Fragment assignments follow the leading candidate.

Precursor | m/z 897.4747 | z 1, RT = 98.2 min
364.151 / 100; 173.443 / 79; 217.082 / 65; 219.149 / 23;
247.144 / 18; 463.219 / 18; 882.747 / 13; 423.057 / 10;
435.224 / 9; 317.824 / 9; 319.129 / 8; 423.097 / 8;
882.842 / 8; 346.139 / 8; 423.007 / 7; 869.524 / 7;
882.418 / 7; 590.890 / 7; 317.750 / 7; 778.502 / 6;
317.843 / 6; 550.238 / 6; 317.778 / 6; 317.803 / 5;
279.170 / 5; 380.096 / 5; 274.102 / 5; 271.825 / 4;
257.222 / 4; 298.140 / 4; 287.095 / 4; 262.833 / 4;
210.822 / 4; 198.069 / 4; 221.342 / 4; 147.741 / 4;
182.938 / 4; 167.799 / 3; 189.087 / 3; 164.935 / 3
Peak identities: 364.151 is b3; 217.082 is b2; 463.219 is b4; 435.224 is a4; 279.170 is y2; 189.087 is a2
Possible peptides:
1. SEFVVGFI | 95%
Formula: C44H64N8O12
Theoretical neutral mass: 896.4644 Da
Bonds covered: 4 of 7
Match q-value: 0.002
Taxon: Homo sapiens
Neutral mass: 896.467 Da

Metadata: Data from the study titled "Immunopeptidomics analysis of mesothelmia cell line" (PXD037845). The sample under study is from Homo sapiens. Was there a digestion step? No, the peptides were measured without protease treatment. Analysis was carried out on Orbitrap Fusion.